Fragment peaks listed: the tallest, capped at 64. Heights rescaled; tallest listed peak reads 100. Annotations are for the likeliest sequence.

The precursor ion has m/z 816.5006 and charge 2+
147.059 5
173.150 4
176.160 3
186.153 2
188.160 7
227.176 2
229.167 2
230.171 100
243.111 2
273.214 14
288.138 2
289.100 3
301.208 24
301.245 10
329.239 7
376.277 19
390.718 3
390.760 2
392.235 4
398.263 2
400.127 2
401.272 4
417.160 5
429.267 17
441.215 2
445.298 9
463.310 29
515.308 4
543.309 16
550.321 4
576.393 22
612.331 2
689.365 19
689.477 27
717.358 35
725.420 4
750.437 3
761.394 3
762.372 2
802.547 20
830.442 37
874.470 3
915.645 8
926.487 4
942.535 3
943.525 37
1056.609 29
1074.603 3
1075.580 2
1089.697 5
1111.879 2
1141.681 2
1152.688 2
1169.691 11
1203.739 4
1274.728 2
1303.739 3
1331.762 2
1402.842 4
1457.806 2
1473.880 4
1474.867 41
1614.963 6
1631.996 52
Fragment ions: 227.176 int II, 230.171 tag ion, 243.111 int QN, 273.214 a1, 288.138 int C[Propionamide]I, 301.208 b1, 376.277 y1, 401.272 a2, 429.267 b2, 445.298 y2-H2O, 463.310 y2, 543.309 b3, 576.393 y3, 689.365 a4, 689.477 y4, 717.358 b4, 830.442 b5, 915.645 y6, 943.525 b6, 1056.609 b7, 1089.697 y7, 1169.691 b8, 1203.739 y8, 1631.996 prec
Best match: [TMT6plex]-AQNC[Propionamide]IILLSK[TMT6plex]
Probability: 99%
Modified residues: a TMT 6/10/11-plex tag on the N-terminus, propionamide on C4 and a TMT 6/10/11-plex tag on K10
Elemental formula: C67[13C]8H132N16[15N]2O19S
Theoretical neutral mass: 1630.9846 Da
Mass error: +1.3 ppm
Backbone bonds with an ion: 9 of 9
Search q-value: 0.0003
From protein: Disheveled-associated activator of morphogenesis 2 (Daam2, Q80U19)
Taxon: Mus musculus
Measured neutral mass: 1630.987 Da

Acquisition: The biological material was derived from Mus musculus. Sample details: material: brain myelin; mixed conditions: wild type and FA2H knockout at 6, 13 and 17 months. Proteolytic enzyme: trypsin. MS instrument: LTQ Orbitrap Velos. Note that fragments of known charge are reported as if singly charged.